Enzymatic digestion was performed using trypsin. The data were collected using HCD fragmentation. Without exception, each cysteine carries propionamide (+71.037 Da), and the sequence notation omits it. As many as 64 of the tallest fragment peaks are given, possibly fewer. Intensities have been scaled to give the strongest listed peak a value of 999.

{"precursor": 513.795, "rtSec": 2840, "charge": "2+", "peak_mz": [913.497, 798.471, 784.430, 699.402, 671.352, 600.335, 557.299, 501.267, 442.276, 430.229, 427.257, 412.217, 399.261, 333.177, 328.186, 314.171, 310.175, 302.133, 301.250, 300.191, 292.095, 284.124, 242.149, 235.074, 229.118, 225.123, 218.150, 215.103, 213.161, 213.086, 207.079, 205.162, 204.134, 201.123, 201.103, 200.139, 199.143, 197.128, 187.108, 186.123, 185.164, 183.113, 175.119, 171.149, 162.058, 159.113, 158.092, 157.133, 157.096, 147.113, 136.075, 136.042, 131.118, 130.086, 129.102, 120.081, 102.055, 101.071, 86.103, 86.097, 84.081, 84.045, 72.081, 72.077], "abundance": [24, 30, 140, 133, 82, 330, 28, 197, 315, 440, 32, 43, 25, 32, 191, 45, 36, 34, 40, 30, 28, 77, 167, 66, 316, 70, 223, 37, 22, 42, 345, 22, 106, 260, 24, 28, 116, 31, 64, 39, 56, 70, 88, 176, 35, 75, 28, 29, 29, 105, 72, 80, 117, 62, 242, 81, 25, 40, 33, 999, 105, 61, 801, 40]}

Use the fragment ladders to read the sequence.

Precursor (2+) at m/z 513.795: neutral mass 1025.575 Da.

y series, C-terminal end first, starting from the mass of water plus a proton (19.018):
y1 147.113: +128.095 = K
y2 218.150: +71.037 = A
y3 333.177: +115.027 = D
y4 430.229: +97.052 = P
y5 501.267: +71.038 = A
y6 600.335: +99.068 = V
y7 699.402: +99.067 = V
y8 798.471: +99.069 = V
y9 913.497: +115.026 = D
From the last y ion up to MH+: 113.09 = L/I

From a start of one proton (1.007), the b ions read from the N-terminal end:
b2 229.118: +228.111 = a gap that could be D + L/I, or E + V, or M + P
b3 328.186: +99.068 = V
b4 427.257: +99.071 = V

It matches LDVVVAPDAK, which is 1025.576 Da by calculation. The mass differences alone cannot distinguish L from I.

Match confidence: almost certain, 99%
What each peak is:
immonium L/I: 86.097
immonium V: 72.081
y4+: 430.229
y6+: 600.335
b2+: 229.118
a2+: 201.123
y1-H2O+: 129.102
y2+: 218.150
y5+: 501.267
b3+: 328.186
internal VV-CO: 171.149
y7+: 699.402
internal VV: 199.143
y1+: 147.113
immonium K-NH3: 84.081
internal APD: 284.124
internal DV-CO: 187.108
y1-NH3+: 130.086
internal DVV: 314.171
y4-H2O+: 412.217
internal PD: 213.086
internal DV: 215.103
b3-H2O+: 310.175
b4+: 427.257
y3+: 333.177
a3+: 300.191
y8+: 798.471
y2-H2O+: 200.139
a4+: 399.261
y9+: 913.497